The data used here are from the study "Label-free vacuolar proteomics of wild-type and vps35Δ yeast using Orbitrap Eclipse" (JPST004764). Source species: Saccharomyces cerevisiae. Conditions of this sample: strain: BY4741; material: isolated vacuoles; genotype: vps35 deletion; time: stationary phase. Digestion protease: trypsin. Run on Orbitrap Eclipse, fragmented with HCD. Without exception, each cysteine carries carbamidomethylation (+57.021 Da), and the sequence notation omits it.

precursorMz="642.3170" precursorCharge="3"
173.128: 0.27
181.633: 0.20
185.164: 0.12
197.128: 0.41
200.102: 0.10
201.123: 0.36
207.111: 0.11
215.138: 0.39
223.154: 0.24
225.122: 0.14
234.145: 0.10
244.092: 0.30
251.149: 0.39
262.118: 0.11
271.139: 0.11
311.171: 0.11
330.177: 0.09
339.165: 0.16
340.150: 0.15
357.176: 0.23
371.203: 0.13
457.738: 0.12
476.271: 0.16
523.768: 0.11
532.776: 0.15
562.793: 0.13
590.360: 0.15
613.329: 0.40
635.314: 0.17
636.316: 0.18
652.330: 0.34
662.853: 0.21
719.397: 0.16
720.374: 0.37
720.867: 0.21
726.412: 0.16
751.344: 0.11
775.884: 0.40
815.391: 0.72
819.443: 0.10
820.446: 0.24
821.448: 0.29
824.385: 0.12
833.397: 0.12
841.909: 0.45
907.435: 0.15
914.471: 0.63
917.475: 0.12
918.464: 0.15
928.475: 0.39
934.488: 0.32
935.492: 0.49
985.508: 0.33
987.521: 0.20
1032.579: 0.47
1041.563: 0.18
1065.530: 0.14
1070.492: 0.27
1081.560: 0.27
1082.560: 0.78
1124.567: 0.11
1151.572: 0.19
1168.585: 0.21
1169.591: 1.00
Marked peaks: y(2) +SK at 234.145; y(3) +H at 371.203; y(5) +LE at 613.329; y(6) +I at 726.412; y(8) +NF at 987.521; y(9)++ +H at 562.793; y(11)++ +SI at 662.853; y(14)++ +DQD at 841.909; y(13)-NH3++ at 775.884; y(14)-NH3++ at 833.397; b(2)-H2O at 225.122; b(3)-H2O at 340.150; a(2) at 215.138; precursor-H2O+++ at 636.316
Assignment: ELDQDSIHNFILEHSK 99%
Modifications: none
Elemental formula: C84H129N23O29
Error: -1.8 ppm
Share of listed intensity explained: 20%
Bonds covered: 8 of 15
Taxon: Saccharomyces cerevisiae
Neutral mass: 1923.929 Da
Another precursor seems to contribute: ENLLYFEASAK, 2+, precursor 642.83. Ions: b(2) at 244.092; b(3) at 357.176; y(6) at 652.330; y(7) at 815.391; y(8) at 928.475; y(9) at 1041.563